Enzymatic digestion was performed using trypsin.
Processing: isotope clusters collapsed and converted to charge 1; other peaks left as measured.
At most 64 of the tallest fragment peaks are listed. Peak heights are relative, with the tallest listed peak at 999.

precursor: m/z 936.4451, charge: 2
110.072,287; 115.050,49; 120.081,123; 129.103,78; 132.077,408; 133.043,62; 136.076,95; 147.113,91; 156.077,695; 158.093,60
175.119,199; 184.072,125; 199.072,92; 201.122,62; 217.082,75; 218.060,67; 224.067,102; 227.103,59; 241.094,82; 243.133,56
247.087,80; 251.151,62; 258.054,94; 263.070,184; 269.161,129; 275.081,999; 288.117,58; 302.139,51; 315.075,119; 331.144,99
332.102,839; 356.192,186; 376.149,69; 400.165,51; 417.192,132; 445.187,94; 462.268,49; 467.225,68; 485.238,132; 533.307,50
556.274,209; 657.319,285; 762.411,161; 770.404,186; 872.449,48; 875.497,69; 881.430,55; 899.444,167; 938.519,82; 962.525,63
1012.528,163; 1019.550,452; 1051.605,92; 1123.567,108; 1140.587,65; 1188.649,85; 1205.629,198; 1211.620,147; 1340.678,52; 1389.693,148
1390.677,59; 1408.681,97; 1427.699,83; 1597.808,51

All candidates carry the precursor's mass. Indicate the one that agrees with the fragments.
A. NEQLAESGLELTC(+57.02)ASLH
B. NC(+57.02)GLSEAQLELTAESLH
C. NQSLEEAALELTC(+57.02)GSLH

B, i.e. NC(+57.02)GLSEAQLELTAESLH. The number of matched b and y ions is 5 for A, 17 for B and 3 for C.

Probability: 0.99
Fragment ions: 275.081 -> b(2), 332.102 -> b(3), 156.077 -> y(1), 110.072 -> H immonium, 657.319 -> y(6), 556.274 -> y(5), 356.192 -> y(3), 770.404 -> y(7), 899.444 -> y(8), 1012.528 -> y(9), 1211.620 -> y(11), 417.192 -> a(4), 485.238 -> y(4), 269.161 -> y(2), 315.075 -> b(3)-17, 1123.567 -> y(10)-17, 331.144 -> internal-C(+57.02)GL, 445.187 -> b(4), 258.054 -> b(2)-17, 199.072 -> internal-SE-18, 1427.699 -> y(13), 247.087 -> a(2), 217.082 -> internal-SE, 467.225 -> y(4)-18, 218.060 -> internal-C(+57.02)G, 1140.587 -> y(10), 133.043 -> C(cam) immonium, 201.122 -> internal-LS, 251.151 -> y(2)-18, 288.117 -> internal-SEA, 243.133 -> internal-LE, 881.430 -> y(8)-18, 1340.678 -> y(12), 1597.808 -> y(15)